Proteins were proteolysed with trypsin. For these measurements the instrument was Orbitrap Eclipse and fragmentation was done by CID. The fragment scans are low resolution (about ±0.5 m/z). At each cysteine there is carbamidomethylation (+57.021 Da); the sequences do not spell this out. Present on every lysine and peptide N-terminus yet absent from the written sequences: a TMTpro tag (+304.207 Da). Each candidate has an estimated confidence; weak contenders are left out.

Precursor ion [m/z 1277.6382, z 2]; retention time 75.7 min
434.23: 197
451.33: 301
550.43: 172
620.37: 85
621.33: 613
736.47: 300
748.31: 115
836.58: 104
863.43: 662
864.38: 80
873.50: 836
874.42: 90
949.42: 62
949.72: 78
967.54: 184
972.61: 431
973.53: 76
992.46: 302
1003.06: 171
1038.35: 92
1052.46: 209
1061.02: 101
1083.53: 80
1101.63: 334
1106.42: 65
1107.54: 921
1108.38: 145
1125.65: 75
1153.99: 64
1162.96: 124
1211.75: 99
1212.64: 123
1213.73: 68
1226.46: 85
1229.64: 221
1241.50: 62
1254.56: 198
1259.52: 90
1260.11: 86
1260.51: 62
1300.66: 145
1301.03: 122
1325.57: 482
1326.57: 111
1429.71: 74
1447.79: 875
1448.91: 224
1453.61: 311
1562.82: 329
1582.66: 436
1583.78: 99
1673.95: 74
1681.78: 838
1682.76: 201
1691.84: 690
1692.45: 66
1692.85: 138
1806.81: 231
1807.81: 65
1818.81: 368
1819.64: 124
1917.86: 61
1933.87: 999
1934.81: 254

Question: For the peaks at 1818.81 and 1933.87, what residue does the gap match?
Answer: Between the peaks lies a gap of 115.06, matching aspartate (D), for which the residue mass is 115.03.

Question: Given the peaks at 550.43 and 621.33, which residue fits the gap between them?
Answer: Taking the difference yields 70.90, in agreement with alanine (A), residue mass 71.04.

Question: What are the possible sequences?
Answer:
#1 EWQDEDFAQEVHDAVK | secure

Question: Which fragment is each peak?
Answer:
b1 434.23
y1 451.33
y2 550.43
b2 620.37
y3 621.33
y4 736.47
b3 748.31
b4 863.43
b4 iso1 864.38
y5 873.50
y5 iso1 874.42
b13++ 967.54
y6 972.61
y6 iso1 973.53
b5 992.46
b14++ 1003.06
y15++ 1061.02
y7-H2O 1083.53
y7 1101.63
b6 1107.54
b6 iso1 1108.38
y8-H2O 1211.75
y8-NH3 1212.64
y8-NH3 iso1 1213.73
y8 1229.64
b7 1254.56
y9 1300.66
b8 1325.57
b8 iso1 1326.57
y10-H2O 1429.71
y10 1447.79
y10 iso1 1448.91
b9 1453.61
y11 1562.82
b10 1582.66
b10 iso1 1583.78
y12-H2O 1673.95
b11 1681.78
b11 iso1 1682.76
y12 1691.84
y13 1806.81
y13 iso1 1807.81
b12 1818.81
b12 iso1 1819.64
y14-NH3 1917.86
b13 1933.87
b13 iso1 1934.81

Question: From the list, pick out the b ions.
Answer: b1, b2, b3, b4, b5, b6, b7, b8, b9, b10, b11, b12, b13 and b14.